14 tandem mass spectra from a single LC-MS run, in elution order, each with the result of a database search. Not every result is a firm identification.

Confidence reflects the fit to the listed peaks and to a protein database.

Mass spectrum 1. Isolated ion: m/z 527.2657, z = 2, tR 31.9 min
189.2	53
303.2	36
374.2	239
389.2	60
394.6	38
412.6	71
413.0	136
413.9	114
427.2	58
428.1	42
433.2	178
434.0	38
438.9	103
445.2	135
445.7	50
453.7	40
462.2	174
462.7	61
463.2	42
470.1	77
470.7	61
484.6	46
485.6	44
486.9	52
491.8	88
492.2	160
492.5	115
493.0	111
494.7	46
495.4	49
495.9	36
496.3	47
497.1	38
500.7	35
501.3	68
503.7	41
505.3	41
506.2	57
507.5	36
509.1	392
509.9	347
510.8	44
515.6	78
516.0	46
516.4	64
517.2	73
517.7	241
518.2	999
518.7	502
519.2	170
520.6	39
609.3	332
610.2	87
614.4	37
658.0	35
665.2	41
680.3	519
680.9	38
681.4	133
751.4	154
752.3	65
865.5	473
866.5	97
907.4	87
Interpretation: STNAAGYLEK
Match probability: 99%
Mods: none
Molecular formula: C45H72N12O17
Calculated mass: 1052.5138 Da
Bonds covered: 6 of 9
Neutral mass: 1052.517 Da
Order not shown by the fragments: S1-T2, G6-Y7, L8-E9
Fragment annotation: 389.2 y3 | 609.3 y5 | 680.3 y6 | 751.4 y7 | 865.5 y8 | 433.2 y8^2 | 189.2 b2 | 303.2 b3 | 374.2 b4 | 445.2 b5 | 907.4 b9 | 427.2 b5-H2O | 518.2 parent-H2O^2 | 610.2 y5+i | 752.3 y7+i | 866.5 y8+i

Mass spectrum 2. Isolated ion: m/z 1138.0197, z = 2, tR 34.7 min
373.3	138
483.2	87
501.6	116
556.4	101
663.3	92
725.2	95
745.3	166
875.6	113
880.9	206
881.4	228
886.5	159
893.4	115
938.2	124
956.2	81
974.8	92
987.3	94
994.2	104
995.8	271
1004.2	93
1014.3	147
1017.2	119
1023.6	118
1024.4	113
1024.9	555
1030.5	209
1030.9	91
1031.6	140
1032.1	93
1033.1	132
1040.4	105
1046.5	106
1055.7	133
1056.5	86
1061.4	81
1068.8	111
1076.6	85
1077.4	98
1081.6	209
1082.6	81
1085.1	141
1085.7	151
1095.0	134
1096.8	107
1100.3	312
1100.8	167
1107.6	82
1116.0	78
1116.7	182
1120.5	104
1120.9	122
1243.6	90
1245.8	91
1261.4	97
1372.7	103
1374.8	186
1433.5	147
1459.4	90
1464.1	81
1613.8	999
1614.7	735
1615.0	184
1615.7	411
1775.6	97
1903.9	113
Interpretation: ESANLM[+15.9949]PGSENVSENAQQPTR
Match probability: 90%
Mods: oxidation on M6
Molecular formula: C90H147N29O38S
Calculated mass: 2274.0183 Da
Bonds covered: 6 of 20
Neutral mass: 2274.025 Da
Order not shown by the fragments: E1-L5, P7-S9, N11-V12, S13-Q18, P19-R21
Fragment annotation: 373.3 y3 | 1030.5 y9 | 1243.6 y11 | 1372.7 y12 | 1613.8 y15 | 880.9 y16^2 | 1245.8 b12 | 483.2 y4-H2O | 886.5 b9-NH3 | 1614.7 y15+i

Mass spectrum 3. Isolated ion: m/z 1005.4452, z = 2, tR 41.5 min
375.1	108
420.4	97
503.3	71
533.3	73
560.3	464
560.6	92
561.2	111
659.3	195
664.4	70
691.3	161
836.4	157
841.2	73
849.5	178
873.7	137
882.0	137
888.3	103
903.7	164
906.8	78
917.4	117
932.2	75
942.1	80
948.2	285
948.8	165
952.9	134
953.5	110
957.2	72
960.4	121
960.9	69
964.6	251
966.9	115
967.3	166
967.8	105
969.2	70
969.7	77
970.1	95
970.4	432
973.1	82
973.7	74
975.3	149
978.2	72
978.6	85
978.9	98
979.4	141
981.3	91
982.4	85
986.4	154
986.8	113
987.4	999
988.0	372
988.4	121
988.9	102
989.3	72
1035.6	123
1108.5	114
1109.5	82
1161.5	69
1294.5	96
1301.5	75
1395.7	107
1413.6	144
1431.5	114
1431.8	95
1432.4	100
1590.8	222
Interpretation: SEIEEEEEEGSASAITGSR
Match probability: 90%
Mods: none
Molecular formula: C79H128N22O39
Calculated mass: 2008.8709 Da
Bonds covered: 6 of 18
Neutral mass: 2008.876 Da
Order not shown by the fragments: S1-I3, E9-G10, S11-A12, S13-A14, T16-R19
Fragment annotation: 420.4 y4 | 533.3 y5 | 691.3 y7 | 849.5 y9 | 1035.6 y11 | 841.2 y16^2 | 975.3 b8 | 1161.5 b10 | 1590.8 b15 | 957.2 b8-H2O | 1301.5 b12-H2O | 560.3 a5

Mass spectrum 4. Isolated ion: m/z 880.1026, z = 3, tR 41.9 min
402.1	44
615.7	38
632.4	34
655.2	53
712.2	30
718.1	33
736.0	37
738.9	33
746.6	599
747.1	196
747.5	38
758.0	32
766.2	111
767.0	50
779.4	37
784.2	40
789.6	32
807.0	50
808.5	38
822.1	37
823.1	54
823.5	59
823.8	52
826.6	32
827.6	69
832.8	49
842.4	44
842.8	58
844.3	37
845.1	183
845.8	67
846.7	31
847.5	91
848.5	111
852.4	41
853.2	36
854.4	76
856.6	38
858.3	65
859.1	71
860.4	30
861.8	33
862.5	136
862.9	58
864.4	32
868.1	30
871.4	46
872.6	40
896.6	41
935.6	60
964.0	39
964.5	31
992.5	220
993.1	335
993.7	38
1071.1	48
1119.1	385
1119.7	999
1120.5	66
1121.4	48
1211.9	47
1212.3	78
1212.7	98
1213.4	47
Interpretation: SQGEPGVGGPTNPTESFNRNTGPIPK
Match probability: 90%
Mods: none
Molecular formula: C112H176N34O40
Calculated mass: 2637.2783 Da
Bonds covered: 6 of 25
Neutral mass: 2637.286 Da
Order not shown by the fragments: S1-Q2, G3-E4, P5-V7, P10-N12, P13-K26
Fragment annotation: 779.4 y14^2 | 935.6 y17^2 | 964.0 y18^2 | 992.5 y19^2 | 1119.1 y22^2 | 746.6 y22^3 | 1212.3 y24^2 | 402.1 b4 | 655.2 b7 | 712.2 b8 | 845.1 y25-H2O^3 | 848.5 b10-H2O

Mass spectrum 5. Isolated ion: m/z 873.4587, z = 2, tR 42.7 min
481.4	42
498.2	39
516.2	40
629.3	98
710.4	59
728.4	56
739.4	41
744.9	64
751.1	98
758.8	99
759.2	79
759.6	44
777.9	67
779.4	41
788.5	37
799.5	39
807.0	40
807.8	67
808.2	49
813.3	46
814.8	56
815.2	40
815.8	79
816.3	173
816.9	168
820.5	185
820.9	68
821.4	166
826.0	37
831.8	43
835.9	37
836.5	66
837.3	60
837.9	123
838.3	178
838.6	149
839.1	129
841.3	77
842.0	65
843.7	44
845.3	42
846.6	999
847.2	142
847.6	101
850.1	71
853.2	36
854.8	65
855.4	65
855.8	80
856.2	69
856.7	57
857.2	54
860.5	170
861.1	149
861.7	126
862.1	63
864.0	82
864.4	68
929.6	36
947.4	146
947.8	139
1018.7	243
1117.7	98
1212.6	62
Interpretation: SAVEEIVASPASAVC[+57.0215]KK
Match probability: 90%
Mods: carbamidomethylation on C15
Molecular formula: C74H128N20O26S
Calculated mass: 1744.9029 Da
Bonds covered: 6 of 16
Neutral mass: 1744.903 Da
Order not shown by the fragments: S1-E5, P10-A13, V14-K17
Fragment annotation: 860.5 y8 | 947.4 y9 | 1018.7 y10 | 1117.7 y11 | 516.2 b5 | 629.3 b6 | 728.4 b7 | 799.5 b8 | 1212.6 b13 | 929.6 y9-H2O | 498.2 b5-H2O | 710.4 b7-H2O

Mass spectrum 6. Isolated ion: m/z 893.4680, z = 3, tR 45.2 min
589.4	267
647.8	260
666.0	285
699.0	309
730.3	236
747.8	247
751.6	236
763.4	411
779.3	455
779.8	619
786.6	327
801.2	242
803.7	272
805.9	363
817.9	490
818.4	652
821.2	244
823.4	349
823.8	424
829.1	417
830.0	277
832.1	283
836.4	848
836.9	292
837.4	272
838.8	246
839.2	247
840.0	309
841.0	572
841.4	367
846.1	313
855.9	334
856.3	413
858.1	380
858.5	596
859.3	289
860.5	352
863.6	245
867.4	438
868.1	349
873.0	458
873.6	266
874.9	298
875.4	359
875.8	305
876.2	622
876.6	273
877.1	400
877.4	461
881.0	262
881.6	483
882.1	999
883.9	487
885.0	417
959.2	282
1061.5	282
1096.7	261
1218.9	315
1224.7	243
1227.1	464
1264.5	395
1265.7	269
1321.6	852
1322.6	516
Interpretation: LISESKKPVLYVGGGC[+57.0215]LNSSDELGR
Match probability: 90%
Mods: carbamidomethylation on C16
Molecular formula: C115H192N32O39S
Calculated mass: 2677.3745 Da
Bonds covered: 7 of 24
Neutral mass: 2677.382 Da
Order not shown by the fragments: S3-K7, P8-V12, G14-L17, D21-R25
Fragment annotation: 589.4 y5 | 763.4 y7 | 877.4 y8 | 1264.5 y12 | 1321.6 y13 | 1227.1 y23^2 | 786.6 b7 | 1265.7 y12+i | 1322.6 y13+i

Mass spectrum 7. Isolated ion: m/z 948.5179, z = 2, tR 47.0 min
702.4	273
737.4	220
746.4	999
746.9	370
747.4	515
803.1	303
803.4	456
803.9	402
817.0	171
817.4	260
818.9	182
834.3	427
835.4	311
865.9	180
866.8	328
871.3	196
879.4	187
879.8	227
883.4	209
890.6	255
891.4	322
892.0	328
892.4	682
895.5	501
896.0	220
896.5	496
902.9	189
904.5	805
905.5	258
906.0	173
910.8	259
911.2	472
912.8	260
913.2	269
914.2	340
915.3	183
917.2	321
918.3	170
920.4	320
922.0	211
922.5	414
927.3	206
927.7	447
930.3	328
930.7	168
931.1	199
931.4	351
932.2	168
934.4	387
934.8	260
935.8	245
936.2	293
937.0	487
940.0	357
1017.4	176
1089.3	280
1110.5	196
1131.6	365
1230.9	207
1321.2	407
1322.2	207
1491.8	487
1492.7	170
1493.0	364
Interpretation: YKLPYTLLSDEGNKVR
Match probability: 90%
Mods: none
Molecular formula: C86H138N22O26
Calculated mass: 1895.0153 Da
Bonds covered: 6 of 15
Neutral mass: 1895.021 Da
Order not shown by the fragments: Y1-K2, P4-L7, E11-R16
Fragment annotation: 702.4 y6 | 817.4 y7 | 904.5 y8 | 1017.4 y9 | 1491.8 y13 | 746.4 y13^2 | 803.1 y14^2 | 879.4 b7 | 905.5 y8+i | 1492.7 y13+i

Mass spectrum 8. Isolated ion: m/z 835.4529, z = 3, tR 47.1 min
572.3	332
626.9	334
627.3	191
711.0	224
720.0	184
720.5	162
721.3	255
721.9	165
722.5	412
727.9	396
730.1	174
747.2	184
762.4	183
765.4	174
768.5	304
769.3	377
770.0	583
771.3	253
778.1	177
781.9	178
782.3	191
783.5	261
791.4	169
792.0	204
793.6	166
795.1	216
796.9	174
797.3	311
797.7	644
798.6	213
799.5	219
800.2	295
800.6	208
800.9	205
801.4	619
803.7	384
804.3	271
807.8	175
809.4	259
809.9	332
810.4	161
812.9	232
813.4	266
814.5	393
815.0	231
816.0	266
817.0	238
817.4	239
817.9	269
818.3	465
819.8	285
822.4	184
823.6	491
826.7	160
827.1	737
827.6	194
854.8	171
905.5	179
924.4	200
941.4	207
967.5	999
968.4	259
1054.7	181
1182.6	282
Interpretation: ARVEQLDELQKQVGLPQPQAEK
Match probability: 90%
Mods: none
Molecular formula: C108H182N32O36
Calculated mass: 2503.3395 Da
Bonds covered: 6 of 21
Neutral mass: 2503.337 Da
Order not shown by the fragments: A1-E8, L9-Q10, K11-Q12, G14-L15, P16-Q17, P18-K22
Fragment annotation: 572.3 y5 | 797.3 y7 | 967.5 y9 | 782.3 y14^2 | 941.4 b8 | 1182.6 b10 | 720.0 b12^2 | 769.3 b13^2 | 968.4 y9+i

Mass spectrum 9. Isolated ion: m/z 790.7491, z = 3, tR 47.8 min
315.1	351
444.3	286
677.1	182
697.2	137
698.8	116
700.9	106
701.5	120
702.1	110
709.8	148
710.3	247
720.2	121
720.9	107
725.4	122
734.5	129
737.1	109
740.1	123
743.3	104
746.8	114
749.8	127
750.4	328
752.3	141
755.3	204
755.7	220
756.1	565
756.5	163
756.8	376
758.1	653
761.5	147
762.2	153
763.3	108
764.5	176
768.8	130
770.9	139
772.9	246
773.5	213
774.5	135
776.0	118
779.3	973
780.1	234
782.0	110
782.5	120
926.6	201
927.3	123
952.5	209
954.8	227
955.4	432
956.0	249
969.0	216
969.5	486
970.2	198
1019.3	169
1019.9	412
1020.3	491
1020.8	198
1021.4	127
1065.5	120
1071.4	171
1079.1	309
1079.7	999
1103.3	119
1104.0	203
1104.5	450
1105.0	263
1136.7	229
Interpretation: VNGYSEIEREKLNLINSTYK
Match probability: 90%
Mods: none
Molecular formula: C104H168N28O35
Calculated mass: 2369.2227 Da
Bonds covered: 6 of 19
Neutral mass: 2369.225 Da
Order not shown by the fragments: V1-N2, G3-Y4, S5-E8, R9-K11, N13-L14, I15-K20
Fragment annotation: 725.4 y6 | 952.5 y8 | 1065.5 y9 | 740.1 y12^2 | 969.5 y16^2 | 1079.1 y18^2 | 709.8 b12^2 | 700.9 y17^3 or b12-H2O^2 | 758.1 y19^3 or b13-H2O^2

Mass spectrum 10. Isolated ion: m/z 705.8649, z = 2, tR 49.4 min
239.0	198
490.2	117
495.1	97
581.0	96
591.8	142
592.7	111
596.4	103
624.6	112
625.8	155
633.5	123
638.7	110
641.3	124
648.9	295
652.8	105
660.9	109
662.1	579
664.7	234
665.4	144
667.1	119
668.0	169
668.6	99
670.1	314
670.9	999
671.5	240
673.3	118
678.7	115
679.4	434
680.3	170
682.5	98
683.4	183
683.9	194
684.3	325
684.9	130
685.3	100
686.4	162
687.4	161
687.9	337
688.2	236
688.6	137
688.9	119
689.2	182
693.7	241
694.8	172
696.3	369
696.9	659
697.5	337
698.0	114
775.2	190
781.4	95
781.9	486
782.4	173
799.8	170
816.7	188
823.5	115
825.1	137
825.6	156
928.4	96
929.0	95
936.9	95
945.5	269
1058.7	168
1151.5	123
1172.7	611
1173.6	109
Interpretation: THNLENLVDDLK
Match probability: 99%
Mods: none
Molecular formula: C60H99N17O22
Calculated mass: 1409.7151 Da
Bonds covered: 6 of 11
Neutral mass: 1409.715 Da
Order not shown by the fragments: T1-H2, N6-V8, L11-K12
Fragment annotation: 490.2 y4 | 816.7 y7 | 945.5 y8 | 1058.7 y9 | 1172.7 y10 | 239.0 b2 | 1151.5 b10 | 696.9 parent-H2O^2 | 1173.6 y10+i

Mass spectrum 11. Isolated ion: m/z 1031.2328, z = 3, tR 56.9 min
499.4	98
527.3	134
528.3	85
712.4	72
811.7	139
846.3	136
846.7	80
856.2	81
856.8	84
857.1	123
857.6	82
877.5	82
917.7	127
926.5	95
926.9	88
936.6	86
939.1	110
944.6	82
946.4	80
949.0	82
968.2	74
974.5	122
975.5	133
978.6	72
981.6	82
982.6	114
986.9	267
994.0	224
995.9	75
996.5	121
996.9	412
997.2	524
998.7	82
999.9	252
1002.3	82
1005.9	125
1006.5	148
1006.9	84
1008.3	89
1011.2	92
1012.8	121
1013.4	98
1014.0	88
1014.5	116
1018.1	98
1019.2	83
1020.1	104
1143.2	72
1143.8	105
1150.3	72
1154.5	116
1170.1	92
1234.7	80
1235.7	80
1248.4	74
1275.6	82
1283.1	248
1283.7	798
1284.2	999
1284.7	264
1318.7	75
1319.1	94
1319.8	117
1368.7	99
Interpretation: KLDVAPPSPQSPPSPPTLKLDDVNPVGLGR
Match probability: 90%
Mods: none
Molecular formula: C138H227N37O43
Calculated mass: 3090.6713 Da
Bonds covered: 9 of 29
Neutral mass: 3090.677 Da
Order not shown by the fragments: K1-V4, P7-S11, P12-S14, P15-K19, L20-D21, N24-R30
Fragment annotation: 712.4 y7 | 811.7 y8 | 926.5 y9 | 1154.5 y11 | 846.3 y16^2 | 986.9 y19^2 | 1234.7 y24^2 | 1283.7 y25^2 | 1319.1 y26^2 | 527.3 b5

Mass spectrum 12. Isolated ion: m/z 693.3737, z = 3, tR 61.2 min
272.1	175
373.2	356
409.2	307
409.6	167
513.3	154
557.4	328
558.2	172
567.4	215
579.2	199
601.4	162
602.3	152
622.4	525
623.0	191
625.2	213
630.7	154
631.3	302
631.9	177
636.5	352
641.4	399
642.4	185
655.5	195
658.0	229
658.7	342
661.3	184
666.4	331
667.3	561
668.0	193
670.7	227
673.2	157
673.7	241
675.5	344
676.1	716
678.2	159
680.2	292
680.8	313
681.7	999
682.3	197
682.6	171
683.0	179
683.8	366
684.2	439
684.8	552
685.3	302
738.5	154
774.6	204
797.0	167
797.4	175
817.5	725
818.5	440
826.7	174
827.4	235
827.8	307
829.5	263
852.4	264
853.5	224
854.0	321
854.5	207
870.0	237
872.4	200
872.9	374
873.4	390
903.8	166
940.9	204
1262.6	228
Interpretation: VPLSPFPGGPPSQPYAIPTR
Match probability: 90%
Mods: none
Molecular formula: C98H148N24O26
Calculated mass: 2077.0997 Da
Bonds covered: 9 of 19
Neutral mass: 2077.099 Da
Order not shown by the fragments: V1-F6, P10-S12, P18-R20
Fragment annotation: 373.2 y3 | 557.4 y5 | 817.5 y7 | 409.2 y7^2 | 641.4 b6 | 738.5 b7 | 852.4 b9 | 567.4 b12^2 | 631.3 b13^2 | 680.2 b14^2 | 797.0 b16^2 | 622.4 b13-H2O^2 | 818.5 y7+i

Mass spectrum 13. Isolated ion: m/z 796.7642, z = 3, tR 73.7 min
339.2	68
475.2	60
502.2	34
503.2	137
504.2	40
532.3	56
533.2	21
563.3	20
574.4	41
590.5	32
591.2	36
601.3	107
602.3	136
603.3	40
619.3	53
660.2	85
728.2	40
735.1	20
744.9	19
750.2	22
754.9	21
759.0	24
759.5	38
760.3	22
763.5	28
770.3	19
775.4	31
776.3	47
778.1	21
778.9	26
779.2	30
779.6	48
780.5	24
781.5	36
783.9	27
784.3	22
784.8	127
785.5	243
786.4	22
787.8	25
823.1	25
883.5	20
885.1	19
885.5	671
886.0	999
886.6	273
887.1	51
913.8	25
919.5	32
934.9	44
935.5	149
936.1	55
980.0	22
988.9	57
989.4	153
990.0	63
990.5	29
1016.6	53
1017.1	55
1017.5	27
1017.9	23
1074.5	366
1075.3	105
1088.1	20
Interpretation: QLDYVPATISALEEVVKATQGR
Match probability: 90%
Mods: none
Molecular formula: C105H174N28O35
Calculated mass: 2387.2696 Da
Bonds covered: 7 of 21
Neutral mass: 2387.271 Da
Order not shown by the fragments: Q1-L2, P6-V15, A18-R22
Fragment annotation: 532.3 y5 | 660.2 y6 | 759.5 y7 | 886.0 y17^2 | 935.5 y18^2 | 1016.6 y19^2 | 1074.5 y20^2 | 619.3 b5 | 502.2 b4-H2O | 503.2 b4-NH3 | 601.3 b5-H2O | 602.3 b5-NH3 | 504.2 b4-NH3+i | 533.2 y5+i | 603.3 b5-NH3+i | 760.3 y7+i

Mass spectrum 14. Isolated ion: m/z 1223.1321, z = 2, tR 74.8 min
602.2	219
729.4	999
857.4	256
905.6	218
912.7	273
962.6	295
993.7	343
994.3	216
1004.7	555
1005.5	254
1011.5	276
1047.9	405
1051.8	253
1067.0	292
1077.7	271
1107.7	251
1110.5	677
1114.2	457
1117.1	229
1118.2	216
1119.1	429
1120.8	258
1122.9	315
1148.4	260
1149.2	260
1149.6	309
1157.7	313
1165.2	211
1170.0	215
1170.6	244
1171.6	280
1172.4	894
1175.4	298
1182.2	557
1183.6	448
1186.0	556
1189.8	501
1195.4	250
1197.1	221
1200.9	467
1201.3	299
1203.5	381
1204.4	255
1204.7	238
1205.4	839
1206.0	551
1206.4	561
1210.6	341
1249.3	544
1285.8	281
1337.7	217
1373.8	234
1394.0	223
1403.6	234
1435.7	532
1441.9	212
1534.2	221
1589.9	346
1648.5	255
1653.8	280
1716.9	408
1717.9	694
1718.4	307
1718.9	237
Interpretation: VTDADIIALVSDEVFQPEAVWK
Match probability: 45%
Competing matches: VTDADLIALVSDEVFQPEAVWK, probability 45%
The sequence fits with Ile and with Leu.
Neutral mass: 2444.250 Da
Fragment annotation (first sequence): 729.4 y6 | 857.4 y7 | 1004.7 y8 | 1717.9 y15 | 1122.9 y20^2 | 912.7 b9 | 1011.5 b10 | 1441.9 b14 | 1716.9 b16 | 993.7 b10-H2O | 1005.5 y8+i

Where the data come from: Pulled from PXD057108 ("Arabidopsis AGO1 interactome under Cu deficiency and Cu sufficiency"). The analysed material came from Arabidopsis thaliana. Recorded for this sample: strain: Col-0; material: seedlings; time: 12 days growth; extract: Strep-Tactin affinity purification of TST-AGO1 complexes. The proteins had been digested by trypsin. MS instrument: Orbitrap Fusion | fragmentation: CID. Low-resolution MS/MS; allow 0.5 m/z on fragment masses.